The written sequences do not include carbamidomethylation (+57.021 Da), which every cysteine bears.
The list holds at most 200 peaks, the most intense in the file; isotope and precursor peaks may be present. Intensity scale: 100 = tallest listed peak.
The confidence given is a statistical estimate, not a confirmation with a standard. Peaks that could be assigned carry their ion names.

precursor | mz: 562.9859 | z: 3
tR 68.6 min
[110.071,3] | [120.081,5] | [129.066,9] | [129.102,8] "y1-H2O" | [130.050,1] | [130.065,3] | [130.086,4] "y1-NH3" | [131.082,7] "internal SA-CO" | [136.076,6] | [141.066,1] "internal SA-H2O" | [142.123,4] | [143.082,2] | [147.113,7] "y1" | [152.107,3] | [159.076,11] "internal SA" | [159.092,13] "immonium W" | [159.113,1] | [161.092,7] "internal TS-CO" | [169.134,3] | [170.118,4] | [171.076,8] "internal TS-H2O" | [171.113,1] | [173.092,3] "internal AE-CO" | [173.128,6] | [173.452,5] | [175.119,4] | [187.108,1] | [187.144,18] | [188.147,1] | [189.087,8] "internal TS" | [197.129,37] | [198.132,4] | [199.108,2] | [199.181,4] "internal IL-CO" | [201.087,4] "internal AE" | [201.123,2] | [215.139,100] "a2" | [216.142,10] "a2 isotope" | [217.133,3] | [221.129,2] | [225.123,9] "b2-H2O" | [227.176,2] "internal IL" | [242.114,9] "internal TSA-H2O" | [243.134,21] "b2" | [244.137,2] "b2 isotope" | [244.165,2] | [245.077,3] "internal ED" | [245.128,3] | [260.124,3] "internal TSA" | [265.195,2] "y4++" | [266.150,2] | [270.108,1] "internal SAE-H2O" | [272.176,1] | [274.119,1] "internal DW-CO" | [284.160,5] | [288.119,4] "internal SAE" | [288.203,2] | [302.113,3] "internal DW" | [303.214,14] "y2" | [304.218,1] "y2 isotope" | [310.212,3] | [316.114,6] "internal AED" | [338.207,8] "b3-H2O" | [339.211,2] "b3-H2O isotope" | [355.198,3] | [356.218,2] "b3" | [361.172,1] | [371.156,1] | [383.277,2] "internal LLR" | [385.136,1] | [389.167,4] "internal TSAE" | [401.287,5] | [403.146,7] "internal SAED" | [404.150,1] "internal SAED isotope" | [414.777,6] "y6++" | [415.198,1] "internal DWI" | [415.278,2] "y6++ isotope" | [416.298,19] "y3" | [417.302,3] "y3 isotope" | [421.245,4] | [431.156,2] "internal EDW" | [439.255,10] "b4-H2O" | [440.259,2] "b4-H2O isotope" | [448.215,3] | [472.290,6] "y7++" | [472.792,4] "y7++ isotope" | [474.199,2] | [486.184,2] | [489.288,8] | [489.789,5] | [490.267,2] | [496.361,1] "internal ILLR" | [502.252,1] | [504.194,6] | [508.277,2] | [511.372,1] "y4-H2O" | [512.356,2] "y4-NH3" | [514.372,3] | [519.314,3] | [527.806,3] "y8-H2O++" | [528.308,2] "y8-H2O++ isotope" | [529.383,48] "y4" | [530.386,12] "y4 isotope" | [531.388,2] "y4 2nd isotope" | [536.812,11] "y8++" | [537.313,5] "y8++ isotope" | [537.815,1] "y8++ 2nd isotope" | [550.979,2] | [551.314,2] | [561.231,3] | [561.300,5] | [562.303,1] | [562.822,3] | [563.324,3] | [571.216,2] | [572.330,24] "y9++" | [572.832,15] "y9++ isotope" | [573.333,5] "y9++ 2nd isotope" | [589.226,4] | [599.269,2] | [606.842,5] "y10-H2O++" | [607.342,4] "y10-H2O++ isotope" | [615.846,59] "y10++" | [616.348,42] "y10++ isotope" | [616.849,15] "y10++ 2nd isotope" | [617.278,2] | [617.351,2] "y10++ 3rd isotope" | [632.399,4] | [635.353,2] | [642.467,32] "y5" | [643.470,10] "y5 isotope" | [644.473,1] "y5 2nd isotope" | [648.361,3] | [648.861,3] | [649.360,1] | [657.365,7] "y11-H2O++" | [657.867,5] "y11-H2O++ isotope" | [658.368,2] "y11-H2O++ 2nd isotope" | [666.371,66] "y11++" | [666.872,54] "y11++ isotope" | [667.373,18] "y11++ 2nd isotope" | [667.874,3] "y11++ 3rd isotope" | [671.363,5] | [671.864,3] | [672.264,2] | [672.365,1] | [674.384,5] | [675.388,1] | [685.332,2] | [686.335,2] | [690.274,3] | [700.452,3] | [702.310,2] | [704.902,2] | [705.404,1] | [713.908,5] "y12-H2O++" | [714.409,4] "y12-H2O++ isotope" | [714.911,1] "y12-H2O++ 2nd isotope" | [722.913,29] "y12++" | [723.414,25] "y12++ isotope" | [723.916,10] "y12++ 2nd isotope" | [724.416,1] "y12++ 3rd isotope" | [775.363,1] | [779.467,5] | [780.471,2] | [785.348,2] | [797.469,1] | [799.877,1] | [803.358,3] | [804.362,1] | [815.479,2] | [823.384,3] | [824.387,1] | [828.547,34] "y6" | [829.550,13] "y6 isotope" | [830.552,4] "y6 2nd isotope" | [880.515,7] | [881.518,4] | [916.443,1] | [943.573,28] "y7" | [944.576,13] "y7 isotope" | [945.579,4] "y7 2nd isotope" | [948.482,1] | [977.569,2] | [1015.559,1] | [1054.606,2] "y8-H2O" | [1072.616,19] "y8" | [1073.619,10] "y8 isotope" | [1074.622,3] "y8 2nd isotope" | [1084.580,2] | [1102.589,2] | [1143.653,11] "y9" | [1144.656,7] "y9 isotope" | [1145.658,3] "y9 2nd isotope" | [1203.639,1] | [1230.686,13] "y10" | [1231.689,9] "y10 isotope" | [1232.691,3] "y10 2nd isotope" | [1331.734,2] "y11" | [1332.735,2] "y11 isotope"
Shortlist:
1. EILTSAEDWILLRK	firm
Modifications: none; Monoisotopic mass: 1685.9352 Da; Error: +0.4 ppm; Cleavages seen: 12 of 13; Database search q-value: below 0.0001; Taxon: Sulfurospirillum multivorans; Neutral mass: 1685.936 Da

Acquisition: The study's record names Sulfurospirillum multivorans and Sulfurospirillum cavolei NBRC 109482. Sample conditions: material: cells; extract: crude extract, short SDS gel cleanup. The protease here was trypsin. Instrument: Orbitrap Fusion, HCD.